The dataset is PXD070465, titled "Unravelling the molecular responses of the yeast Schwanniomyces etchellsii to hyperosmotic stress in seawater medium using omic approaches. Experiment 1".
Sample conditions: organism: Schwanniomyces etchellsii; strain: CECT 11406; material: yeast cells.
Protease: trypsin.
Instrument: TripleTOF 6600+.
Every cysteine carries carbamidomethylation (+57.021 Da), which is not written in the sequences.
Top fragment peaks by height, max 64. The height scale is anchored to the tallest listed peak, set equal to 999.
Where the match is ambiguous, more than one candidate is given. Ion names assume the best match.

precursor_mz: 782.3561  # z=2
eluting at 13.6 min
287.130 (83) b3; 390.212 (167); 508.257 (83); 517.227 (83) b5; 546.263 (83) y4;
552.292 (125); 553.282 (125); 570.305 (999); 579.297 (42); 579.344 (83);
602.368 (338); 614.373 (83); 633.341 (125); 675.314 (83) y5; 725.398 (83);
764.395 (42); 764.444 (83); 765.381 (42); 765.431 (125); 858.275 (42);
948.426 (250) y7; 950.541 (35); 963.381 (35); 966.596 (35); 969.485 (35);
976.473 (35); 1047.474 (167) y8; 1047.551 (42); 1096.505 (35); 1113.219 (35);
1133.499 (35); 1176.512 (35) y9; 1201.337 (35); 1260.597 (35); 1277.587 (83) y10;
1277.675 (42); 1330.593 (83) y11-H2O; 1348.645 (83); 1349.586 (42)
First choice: NTATEVSWEDQQR
Posterior probability: 0.99
Could also be: none found
Elemental formula: C64H98N20O26
Bonds covered: 6 of 12
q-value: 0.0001
Neutral mass: 1562.698 Da
Order taken from the database: N1-A3, S7-W8, D10-R13